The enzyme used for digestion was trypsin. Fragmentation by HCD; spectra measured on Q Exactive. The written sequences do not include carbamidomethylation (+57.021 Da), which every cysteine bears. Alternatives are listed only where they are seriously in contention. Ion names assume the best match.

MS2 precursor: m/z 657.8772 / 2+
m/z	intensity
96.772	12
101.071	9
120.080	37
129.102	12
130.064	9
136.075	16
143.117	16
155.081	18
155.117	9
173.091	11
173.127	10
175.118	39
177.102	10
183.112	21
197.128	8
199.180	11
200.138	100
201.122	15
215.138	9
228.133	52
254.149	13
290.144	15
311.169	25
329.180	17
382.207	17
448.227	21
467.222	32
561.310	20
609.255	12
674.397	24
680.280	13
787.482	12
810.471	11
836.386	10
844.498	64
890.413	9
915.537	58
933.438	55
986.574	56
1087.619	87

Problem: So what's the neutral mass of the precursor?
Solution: The value is 1313.740 Da, the product of (m/z − 1.00728) and 2.

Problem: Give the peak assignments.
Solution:
- 175.118: y1 +R
- 448.227: y3 +SW
- 561.310: y4 +L
- 674.397: y5 +L
- 787.482: y6 +L
- 844.498: y7 +G
- 915.537: y8 +A
- 986.574: y9 +A
- 1087.619: y10 +T
- 228.133: b2 +NL
- 329.180: b3 +T
- 311.169: b3-H2O
- 382.207: b4-H2O
- 200.138: a2
- 155.081: internal TA-H2O
- 173.091: internal TA
- 173.127: internal LS-CO
- 183.112: internal LS-H2O
- 197.128: internal LT-H2O
- 201.122: internal LS
- 215.138: internal LT

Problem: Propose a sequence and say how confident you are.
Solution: NLTAAGLLLSWR
Match confidence: almost certain, 99%